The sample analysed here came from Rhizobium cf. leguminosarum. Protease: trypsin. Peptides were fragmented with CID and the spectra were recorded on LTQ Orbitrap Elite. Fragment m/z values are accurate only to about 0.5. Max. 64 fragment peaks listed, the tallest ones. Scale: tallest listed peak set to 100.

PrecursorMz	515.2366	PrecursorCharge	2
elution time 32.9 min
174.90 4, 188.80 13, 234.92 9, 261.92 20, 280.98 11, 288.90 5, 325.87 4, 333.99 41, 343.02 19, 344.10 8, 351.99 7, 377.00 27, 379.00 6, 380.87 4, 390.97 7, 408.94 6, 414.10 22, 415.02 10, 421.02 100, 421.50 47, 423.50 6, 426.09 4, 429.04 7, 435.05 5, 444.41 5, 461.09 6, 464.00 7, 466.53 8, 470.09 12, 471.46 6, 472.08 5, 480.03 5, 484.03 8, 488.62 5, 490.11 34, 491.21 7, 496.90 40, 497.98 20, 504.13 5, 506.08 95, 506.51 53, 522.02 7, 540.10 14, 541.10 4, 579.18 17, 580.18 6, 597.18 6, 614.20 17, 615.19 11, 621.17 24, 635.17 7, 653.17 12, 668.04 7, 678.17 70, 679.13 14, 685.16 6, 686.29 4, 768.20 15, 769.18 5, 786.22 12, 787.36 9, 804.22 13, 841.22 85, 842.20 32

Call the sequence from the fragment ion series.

The precursor at m/z 515.2366 with charge 2+ has a neutral mass of 1028.459 Da.

Starting from water plus a proton (19.018), the y series reads from the C-terminus:
y1 174.90: +155.88 = R
y2 261.92: +87.02 = S
y3 377.00: +115.08 = D
y4 490.11: +113.11 = L/I
y5 621.17: +131.06 = M
y6 678.17: +57.00 = G
y7 841.22: +163.05 = Y
MH+ minus the last y ion: 188.25 = possibly G + M, or S + T

b series read N-terminus first; origin at a proton (1.007):
b2 188.80: +187.79 = possibly G + M, or S + T
b3 351.99: +163.19 = Y
b4 408.94: +56.95 = G
b5 540.10: +131.16 = M
b6 653.17: +113.07 = L/I
b7 768.20: +115.03 = D
From the final b ion to the full peptide (MH+, water subtracted): 243.26 = possibly D + K/Q, or E + N, or G + W, or R + S

Partial sequence: <187.79>YGMLDSR. L is written for L/I.

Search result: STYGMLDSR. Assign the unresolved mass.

The gap of 187.79 is ST, calculated 188.080.
The peptide's calculated mass is 1028.460 Da.

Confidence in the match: high, 99%
Interpreted peaks: 174.90 y1 +R | 261.92 y2 +S | 377.00 y3 +D | 490.11 y4 +L | 621.17 y5 +M | 678.17 y6 +G | 841.22 y7 +Y | 421.02 y7^2 | 188.80 b2 +ST | 351.99 b3 +Y | 408.94 b4 +G | 540.10 b5 +M | 653.17 b6 +L | 768.20 b7 +D | 472.08 y4-18 | 333.99 b3-18 | 390.97 b4-18 | 522.02 b5-18 | 635.17 b6-18 | 506.08 precursor-18^2 | 491.21 y4 iso1 | 541.10 b5 iso1 | 679.13 y6 iso1 | 769.18 b7 iso1 | 842.20 y7 iso1